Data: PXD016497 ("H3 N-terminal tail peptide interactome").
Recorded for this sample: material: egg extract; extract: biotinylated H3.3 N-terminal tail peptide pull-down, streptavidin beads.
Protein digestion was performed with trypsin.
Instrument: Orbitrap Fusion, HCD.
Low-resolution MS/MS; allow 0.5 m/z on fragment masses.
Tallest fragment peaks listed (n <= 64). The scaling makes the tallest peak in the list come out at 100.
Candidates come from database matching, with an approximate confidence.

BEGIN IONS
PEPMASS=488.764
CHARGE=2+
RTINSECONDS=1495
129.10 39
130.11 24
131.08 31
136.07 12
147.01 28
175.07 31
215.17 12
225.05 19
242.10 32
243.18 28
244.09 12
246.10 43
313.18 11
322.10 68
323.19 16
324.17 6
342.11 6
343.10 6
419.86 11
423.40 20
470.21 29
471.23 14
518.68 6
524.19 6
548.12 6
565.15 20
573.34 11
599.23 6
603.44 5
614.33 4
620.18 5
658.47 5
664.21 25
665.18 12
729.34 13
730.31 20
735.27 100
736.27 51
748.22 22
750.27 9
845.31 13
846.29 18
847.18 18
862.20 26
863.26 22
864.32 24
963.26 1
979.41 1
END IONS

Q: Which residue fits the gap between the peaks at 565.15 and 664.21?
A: The spacing of 99.06 matches valine (V), whose residue mass is 99.07.

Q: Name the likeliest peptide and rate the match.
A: IQAVQDFR
Match probability: 99%

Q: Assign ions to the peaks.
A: 735.27 (y6), 322.10 (y2), 736.27 (y6 isotope), 242.10 (b2), 175.07 (y1), 664.21 (y5), 565.15 (y4), 225.05 (b2-NH3), 846.29 (y7-NH3), 845.31 (y7-H2O), 665.18 (y5 isotope), 313.18 (b3), 548.12 (y4-NH3)

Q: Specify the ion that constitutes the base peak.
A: At m/z 735.27 the ion is y6, which denotes the last 6 residues (AVQDFR), charge 1+.

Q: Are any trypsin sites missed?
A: Missed cleavages: none.

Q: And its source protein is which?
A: Adenylyl cyclase-associated protein 1 (cap1.L, Q6DE60), residues 106 to 113; number of other genes with the same peptide: 1.

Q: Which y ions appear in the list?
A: y1, y2, y4, y5 and y6.